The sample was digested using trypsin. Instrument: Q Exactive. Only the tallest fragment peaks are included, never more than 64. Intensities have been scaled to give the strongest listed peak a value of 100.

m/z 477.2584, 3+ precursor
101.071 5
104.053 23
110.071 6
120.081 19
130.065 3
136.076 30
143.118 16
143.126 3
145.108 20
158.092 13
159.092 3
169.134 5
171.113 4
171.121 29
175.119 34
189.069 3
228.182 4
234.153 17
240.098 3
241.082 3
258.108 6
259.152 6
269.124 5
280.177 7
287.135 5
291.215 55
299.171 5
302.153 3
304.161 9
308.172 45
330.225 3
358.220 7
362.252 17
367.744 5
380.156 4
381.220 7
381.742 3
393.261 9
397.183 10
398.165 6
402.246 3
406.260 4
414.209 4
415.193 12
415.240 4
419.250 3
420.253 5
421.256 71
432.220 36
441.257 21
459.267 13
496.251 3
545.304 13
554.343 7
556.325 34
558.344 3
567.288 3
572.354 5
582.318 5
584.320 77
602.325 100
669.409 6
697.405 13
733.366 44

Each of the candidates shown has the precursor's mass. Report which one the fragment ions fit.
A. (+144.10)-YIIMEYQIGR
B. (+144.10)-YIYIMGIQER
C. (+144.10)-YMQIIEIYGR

(+144.10)-YIYIMGIQER, choice B. A count of matched b and y ions gives 3 for A, 10 for B and 2 for C.

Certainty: secure
Explained peaks: 175.119 is y1 +R, 304.161 is y2 +E, 432.220 is y3 +Q, 545.304 is y4 +I, 602.325 is y5 +G, 733.366 is y6 +M, 308.172 is b1 +(+144.10)-Y, 421.256 is b2 +I, 584.320 is b3 +Y, 697.405 is b4 +I, 158.092 is y1-NH3, 287.135 is y2-NH3, 414.209 is y3-H2O, 415.193 is y3-NH3, 496.251 is y8-H2O^2+, 280.177 is a1, 393.261 is a2, 556.325 is a3, 669.409 is a4, 143.118 is internal GI-CO, 171.113 is internal GI, 189.069 is internal MG, 240.098 is internal QE-H2O, 258.108 is internal QE, 299.171 is internal GIQ, 302.153 is internal IMG, 415.240 is internal IMGI, 101.071 is imm. Q, 104.053 is imm. M, 136.076 is imm. Y, 145.108 is whole tag